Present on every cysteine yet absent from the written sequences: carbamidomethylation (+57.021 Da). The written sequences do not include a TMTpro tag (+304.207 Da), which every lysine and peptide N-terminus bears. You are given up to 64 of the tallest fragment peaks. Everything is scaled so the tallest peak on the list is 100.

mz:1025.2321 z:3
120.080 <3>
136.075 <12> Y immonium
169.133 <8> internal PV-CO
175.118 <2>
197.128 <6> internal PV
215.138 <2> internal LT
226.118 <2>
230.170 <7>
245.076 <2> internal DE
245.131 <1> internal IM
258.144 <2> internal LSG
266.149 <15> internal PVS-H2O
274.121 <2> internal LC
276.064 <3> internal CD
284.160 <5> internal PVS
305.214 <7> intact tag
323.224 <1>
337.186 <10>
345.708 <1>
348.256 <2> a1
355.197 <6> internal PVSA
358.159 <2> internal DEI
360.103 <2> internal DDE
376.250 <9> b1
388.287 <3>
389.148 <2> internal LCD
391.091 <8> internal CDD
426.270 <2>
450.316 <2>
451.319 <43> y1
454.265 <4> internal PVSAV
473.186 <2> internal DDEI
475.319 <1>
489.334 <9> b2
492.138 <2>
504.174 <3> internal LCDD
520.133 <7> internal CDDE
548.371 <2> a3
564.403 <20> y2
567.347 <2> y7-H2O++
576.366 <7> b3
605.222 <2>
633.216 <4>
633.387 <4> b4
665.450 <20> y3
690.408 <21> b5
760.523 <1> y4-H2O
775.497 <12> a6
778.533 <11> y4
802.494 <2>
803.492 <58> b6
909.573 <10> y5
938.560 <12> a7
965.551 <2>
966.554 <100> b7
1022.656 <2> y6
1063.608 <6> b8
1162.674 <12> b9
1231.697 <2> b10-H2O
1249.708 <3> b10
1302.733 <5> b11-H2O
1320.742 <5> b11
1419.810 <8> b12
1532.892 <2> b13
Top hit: ALSGGLYPVSAVLCDDEIMLTIK, probability 99%
Mods: only the fixed ones | Chemical formula: C125[13C]14H231N27[15N]4O41S2 | Precursor error: +0.3 ppm | Share of listed intensity explained: 91% | Bonds covered: 19 of 22 | From protein: Ornithine aminotransferase, mitochondrial (Oat, P29758) | Taxon: Mus musculus | Stretches of unproven order: C14-E17

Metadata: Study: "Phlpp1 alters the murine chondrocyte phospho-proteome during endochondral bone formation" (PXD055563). Species of origin: Mus musculus. The sample: material: chondrocytes; extract: total protein (unenriched); fraction: 11. Proteolysis was carried out with trypsin. Measurements were performed with Orbitrap Fusion Lumos as the instrument.